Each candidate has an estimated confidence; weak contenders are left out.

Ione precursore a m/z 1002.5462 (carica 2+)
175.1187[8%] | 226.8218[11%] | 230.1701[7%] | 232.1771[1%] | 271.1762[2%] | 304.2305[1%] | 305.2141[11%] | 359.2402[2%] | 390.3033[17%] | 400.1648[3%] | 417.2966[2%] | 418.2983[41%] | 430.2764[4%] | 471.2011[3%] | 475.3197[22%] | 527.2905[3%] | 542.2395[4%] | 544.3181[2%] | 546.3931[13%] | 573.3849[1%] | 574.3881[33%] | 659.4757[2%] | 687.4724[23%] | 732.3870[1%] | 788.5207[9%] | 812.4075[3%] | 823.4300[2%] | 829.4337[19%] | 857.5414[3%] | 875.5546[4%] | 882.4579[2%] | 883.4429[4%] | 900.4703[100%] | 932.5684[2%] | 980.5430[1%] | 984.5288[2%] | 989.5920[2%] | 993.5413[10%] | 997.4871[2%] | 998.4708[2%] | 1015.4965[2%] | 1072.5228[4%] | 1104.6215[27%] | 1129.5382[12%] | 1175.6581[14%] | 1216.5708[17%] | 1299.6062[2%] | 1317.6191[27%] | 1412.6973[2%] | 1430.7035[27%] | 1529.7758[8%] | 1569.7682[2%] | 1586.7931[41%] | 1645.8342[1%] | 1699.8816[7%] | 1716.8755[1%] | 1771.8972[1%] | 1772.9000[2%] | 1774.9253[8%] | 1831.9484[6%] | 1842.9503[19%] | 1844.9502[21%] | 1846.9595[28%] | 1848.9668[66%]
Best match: [TMTpro]-IGVLTSGGDAPGMNAAIR
Posterior probability: 99%
Modifications: a TMTpro tag on the N-terminus
Chemical formula: C79[13C]7H147N23[15N]2O27S
Monoisotopic mass: 2003.0794 Da
Error: -0.8 ppm
Intensity explained: 74%
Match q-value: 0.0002
Precursor neutral mass: 2003.078 Da
Residues the ladder does not order: G12-M13
Matched peaks:
y1 175.1187
y2-NH3 271.1762
tag ion 305.2141
y3 359.2402
a1 390.3033
int(PGMN) 400.1648
b1 418.2983
y4 430.2764
int(PGMNA) 471.2011
b2 475.3197
y5-NH3 527.2905
int(PGMNAA) 542.2395
y5 544.3181
a3 546.3931
b3 574.3881
a4 659.4757
b4 687.4724
y7 732.3870
b5 788.5207
y8-NH3 812.4075
y8 829.4337
b6-H2O 857.5414
b6 875.5546
y9-NH3 883.4429
y9 900.4703
b7 932.5684
b8 989.5920
precursor-H2O^2 993.5413
y10-H2O 997.4871
y10-NH3 998.4708
y10 1015.4965
y11 1072.5228
b9 1104.6215
y12 1129.5382
b10 1175.6581
y13 1216.5708
y14-H2O 1299.6062
y14 1317.6191
y15-H2O 1412.6973
y15 1430.7035
y16 1529.7758
y17-NH3 1569.7682
y17 1586.7931
b16 1716.8755

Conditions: Proteins were digested with trypsin. Measured on Orbitrap Fusion Lumos.